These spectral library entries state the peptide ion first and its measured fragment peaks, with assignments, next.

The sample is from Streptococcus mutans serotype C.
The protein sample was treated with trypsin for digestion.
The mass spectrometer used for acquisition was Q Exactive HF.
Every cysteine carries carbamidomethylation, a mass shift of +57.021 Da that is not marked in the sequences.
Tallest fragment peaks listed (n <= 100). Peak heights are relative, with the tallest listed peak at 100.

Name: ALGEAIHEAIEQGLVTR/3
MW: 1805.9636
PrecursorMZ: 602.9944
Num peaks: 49
129.102 92
130.065 9
130.085 26
136.075 89
147.113 30
157.133 100 a2
159.092 16
171.113 10
175.119 44 y1
183.113 15
185.129 27 b2
185.164 10
186.123 9
187.071 15
217.299 61
258.108 13 int GEA
258.145 18
276.162 10 y2
288.203 14
303.145 43
303.668 39
407.198 10
412.226 9
487.247 14
510.906 18
532.250 47
545.346 18 y5
560.259 11
576.554 10
594.346 18
596.616 30
637.293 10
672.348 15
673.395 15 y6
690.342 11
693.383 12
708.328 14
710.363 13
718.315 44
719.316 45
734.833 11
744.339 12
802.438 32 y7
812.425 16
821.415 16 b8
915.537 10 y8
986.558 40 y9
1115.590 18 y10
1252.644 11 y11
Confidence: near certain